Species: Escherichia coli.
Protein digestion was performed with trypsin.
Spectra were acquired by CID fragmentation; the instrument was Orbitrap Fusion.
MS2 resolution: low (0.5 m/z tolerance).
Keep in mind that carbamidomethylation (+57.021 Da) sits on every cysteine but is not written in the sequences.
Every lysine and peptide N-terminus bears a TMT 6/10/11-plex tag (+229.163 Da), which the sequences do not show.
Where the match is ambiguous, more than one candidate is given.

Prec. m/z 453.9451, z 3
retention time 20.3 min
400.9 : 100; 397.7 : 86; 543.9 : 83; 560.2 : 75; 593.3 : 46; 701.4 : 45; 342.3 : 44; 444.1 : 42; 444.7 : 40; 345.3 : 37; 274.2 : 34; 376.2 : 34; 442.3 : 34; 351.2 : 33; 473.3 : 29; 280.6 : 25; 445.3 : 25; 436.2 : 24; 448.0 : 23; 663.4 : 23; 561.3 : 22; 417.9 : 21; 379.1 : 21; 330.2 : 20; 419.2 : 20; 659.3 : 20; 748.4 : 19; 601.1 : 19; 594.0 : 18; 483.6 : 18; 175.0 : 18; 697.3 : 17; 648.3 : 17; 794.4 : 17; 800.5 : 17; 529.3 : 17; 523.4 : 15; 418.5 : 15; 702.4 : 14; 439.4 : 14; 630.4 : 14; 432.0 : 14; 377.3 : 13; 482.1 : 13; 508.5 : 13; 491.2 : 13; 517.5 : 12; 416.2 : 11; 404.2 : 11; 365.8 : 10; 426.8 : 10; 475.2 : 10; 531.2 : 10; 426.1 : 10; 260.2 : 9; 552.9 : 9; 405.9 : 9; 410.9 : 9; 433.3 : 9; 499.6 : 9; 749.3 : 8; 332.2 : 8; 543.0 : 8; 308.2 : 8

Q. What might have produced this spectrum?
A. TVVTAVSQAVR - 99%

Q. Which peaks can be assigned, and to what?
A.
y1 +R 175.0
y2 +V 274.2
y3 +A 345.3
y4 +Q 473.3
y5 +S 560.2
y5(2+) 280.6
y6 +V 659.3
y6(2+) 330.2
y7(2+) +A 365.8
y8(2+) +T 416.2
b3 +TVV 529.3
b4 +T 630.4
b5 +A 701.4
b5(2+) 351.2
b6 +V 800.5
b6(2+) 400.9
b7(2+) +S 444.1
b8(2+) +Q 508.5
b9(2+) +A 543.9
b10(2+) +V 593.3
b5-H2O(2+) 342.3
y5 13C 561.3
b5 13C 702.4

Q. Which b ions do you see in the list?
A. b3, b4, b5, b6, b7, b8, b9 and b10.